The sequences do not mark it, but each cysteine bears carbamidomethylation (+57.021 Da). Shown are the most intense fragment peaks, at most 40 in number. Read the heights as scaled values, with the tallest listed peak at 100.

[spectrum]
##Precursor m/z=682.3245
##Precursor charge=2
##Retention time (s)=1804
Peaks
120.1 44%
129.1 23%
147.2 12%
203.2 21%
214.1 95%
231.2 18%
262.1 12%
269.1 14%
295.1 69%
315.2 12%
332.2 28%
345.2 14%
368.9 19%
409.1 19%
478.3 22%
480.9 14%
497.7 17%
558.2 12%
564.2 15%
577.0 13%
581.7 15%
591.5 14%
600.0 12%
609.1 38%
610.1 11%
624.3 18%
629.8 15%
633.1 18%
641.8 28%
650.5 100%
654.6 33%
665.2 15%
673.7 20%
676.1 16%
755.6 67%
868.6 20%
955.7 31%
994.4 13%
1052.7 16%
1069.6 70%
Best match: FM[+15.9949]NSIMYEGKK (prob. 99%)
Chemical formula: C60H94N14O18S2; Error: +2.4 ppm; Explained intensity: 40%; Backbone bonds with an ion: 7 of 10; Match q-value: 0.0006; From protein: Small ribosomal subunit protein uS7 (rpsG, A9W4P7); Precursor neutral mass: 1362.634 Da; Order taken from the database: F1-M2, Y7-E8, G9-K10
Fragment assignments: [(129.1, "y1-H2O"), (147.2, "y1"), (295.1, "b2"), (315.2, "y3-NH3"), (332.2, "y3"), (409.1, "b3"), (478.3, "b4-H2O or y8++"), (609.1, "y10++ or b5"), (624.3, "y5"), (755.6, "y6"), (868.6, "y7"), (955.7, "y8"), (1069.6, "y9")]

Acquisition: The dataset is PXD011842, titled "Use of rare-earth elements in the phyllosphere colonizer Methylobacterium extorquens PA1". The specimen is from Methylorubrum extorquens PA1. Sample conditions: strain: PA1; material: bacterial cells. The sample was digested using trypsin. The peptide ions were fragmented by HCD; the mass spectrometer was Orbitrap Fusion. Fragment m/z values are accurate only to about 0.5.